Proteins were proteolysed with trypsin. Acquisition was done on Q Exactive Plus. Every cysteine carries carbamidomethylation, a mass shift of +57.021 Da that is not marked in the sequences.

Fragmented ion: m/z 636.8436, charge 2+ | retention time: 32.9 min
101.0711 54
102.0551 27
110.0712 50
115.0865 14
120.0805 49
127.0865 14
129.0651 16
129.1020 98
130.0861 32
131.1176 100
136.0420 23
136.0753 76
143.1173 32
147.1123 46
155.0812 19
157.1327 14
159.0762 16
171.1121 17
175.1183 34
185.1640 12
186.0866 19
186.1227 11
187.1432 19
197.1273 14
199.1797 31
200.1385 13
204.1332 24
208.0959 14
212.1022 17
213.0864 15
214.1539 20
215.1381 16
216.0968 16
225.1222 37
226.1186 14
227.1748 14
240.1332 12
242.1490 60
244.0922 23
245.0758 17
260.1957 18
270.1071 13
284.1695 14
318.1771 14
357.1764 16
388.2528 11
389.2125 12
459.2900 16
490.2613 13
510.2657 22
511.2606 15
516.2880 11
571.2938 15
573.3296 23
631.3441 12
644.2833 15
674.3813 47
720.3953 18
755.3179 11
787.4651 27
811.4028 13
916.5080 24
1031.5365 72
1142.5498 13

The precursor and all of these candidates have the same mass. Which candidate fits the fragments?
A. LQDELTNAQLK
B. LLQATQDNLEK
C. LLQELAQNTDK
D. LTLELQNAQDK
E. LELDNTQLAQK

The peptide is LQDELTNAQLK (A). Per candidate, the matched b and y ions number 11 for A, 2 for B, 2 for C, 2 for D and 2 for E.

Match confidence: 0.99
Ions assigned: 129.1020 y1-H2O, 1031.5365 y9, 242.1490 b2, 101.0711 immonium Q, 674.3813 y6, 147.1123 y1, 225.1222 b2-NH3, 130.0861 y1-NH3, 787.4651 y7, 102.0551 immonium E, 916.5080 y8, 573.3296 y5, 214.1539 a2, 260.1957 y2, 357.1764 b3, 459.2900 y4, 571.2938 y10-H2O++, 388.2528 y3